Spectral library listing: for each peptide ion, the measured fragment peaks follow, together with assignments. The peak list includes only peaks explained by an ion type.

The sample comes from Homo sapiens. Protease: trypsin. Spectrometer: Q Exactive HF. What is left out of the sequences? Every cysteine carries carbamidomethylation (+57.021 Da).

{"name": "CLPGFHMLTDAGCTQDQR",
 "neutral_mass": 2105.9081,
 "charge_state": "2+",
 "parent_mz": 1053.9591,
 "m_z": [917.405, 303.178, 1264.560, 1395.603, 935.399, 1151.475, 246.127, 1532.656, 766.834, 1050.429, 1833.806, 1045.452, 570.249, 439.209, 864.365, 683.334, 110.071, 175.119, 274.123, 908.400, 712.325, 843.366, 269.106, 302.151, 956.450, 1736.766, 155.082, 1172.529, 1804.763, 973.950, 647.313, 840.369, 807.340, 575.269, 133.043, 547.270],
 "relInt": [100.0, 64.8, 53.3, 53.0, 44.8, 44.7, 43.1, 34.4, 21.8, 21.7, 19.2, 17.4, 16.7, 16.6, 16.4, 14.8, 13.6, 13.1, 13.0, 12.8, 12.8, 10.6, 8.6, 8.2, 8.0, 7.0, 6.7, 6.2, 6.2, 5.8, 5.6, 4.8, 4.3, 4.1, 3.9, 3.7],
 "annotation": ["y16++", "y2", "y11", "y12", "y8", "y10", "a2", "y13", "y13++", "y9", "y16", "parent-NH3++", "PGFHM internal", "PGFH internal", "y7", "PGFHML internal", "H immonium", "y1", "b2", "y16-H2O++", "b6", "b7", "HM internal", "PGF internal", "b8", "y15", "PG internal", "b10", "b16", "y17++", "y5", "y14++", "y6", "b5", "a1", "a5"]}
Match probability: 99%